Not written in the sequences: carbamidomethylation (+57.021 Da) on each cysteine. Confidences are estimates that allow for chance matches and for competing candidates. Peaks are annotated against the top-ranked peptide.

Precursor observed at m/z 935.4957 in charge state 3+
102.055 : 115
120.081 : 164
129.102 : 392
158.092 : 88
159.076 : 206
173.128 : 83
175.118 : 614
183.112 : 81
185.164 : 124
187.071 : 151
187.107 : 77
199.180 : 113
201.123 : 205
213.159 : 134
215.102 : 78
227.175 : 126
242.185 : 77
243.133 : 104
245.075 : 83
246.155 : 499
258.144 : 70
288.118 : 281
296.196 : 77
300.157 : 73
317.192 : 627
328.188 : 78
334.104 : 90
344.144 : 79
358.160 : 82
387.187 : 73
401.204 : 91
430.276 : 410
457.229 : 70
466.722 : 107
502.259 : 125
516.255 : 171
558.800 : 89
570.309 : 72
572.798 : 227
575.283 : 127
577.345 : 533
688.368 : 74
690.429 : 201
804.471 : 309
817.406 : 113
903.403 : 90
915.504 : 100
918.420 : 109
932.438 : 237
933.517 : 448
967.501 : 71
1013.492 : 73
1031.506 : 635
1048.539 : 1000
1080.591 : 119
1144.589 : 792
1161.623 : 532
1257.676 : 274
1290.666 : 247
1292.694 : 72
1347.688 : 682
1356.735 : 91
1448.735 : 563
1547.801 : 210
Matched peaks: 102.06 -> imm(E) | 120.08 -> imm(F) | 158.09 -> y1-NH3 | 159.08 -> int(TG) | 173.13 -> int(VT-CO) | 175.12 -> y1 | 183.11 -> int(VT-H2O) | 185.16 -> int(VL-CO) | 187.07 -> int(GE) | 187.11 -> int(DV-CO) | 199.18 -> int(LI-CO) | 201.12 -> int(VT) | 213.16 -> int(VL) | 215.10 -> int(DV) | 227.18 -> int(LI) | 242.19 -> b2 | 243.13 -> int(LE) | 245.08 -> int(ED) | 246.16 -> y2 | 258.14 -> int(VTG) | 288.12 -> int(TGE) | 300.16 -> int(GEL) | 317.19 -> y3 | 328.19 -> int(DVL) | 334.10 -> int(DM[Oxidation]A) | 344.14 -> int(EDV) | 358.16 -> int(LED) | 387.19 -> int(VTGE) | 401.20 -> int(TGEL) | 430.28 -> y4 | 457.23 -> int(LEDV) | 466.72 -> b8 2+ | 516.26 -> b9 2+ | 572.80 -> b10 2+ | 575.28 -> b5 | 577.35 -> y5 | 688.37 -> b6 | 690.43 -> y6 | 804.47 -> y7 | 817.41 -> b7 | 915.50 -> y8-H2O | 932.44 -> b8 | 933.52 -> y8 | 967.50 -> b9-CH4SO | 1013.49 -> b9-H2O | 1031.51 -> b9 | 1048.54 -> y9 | 1080.59 -> b10-CH4SO | 1144.59 -> b10 | 1161.62 -> y10 | 1257.68 -> b11 | 1290.67 -> y11 | 1347.69 -> y12 | 1356.74 -> b12 | 1448.74 -> y13 | 1547.80 -> y14
Proposed sequence: LKDM[Oxidation]ALEDVLIVTGELDENLFLAAR (0.99)
Modifications: oxidation on M4
Chemical formula: C124H206N30O41S
Precursor mass error: -0.9 ppm
Bond coverage: 21 of 24
Order taken from the database: L1-K2, D3-A5

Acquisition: Enzyme: trypsin. Recorded with HCD fragmentation (instrument: Q Exactive HF).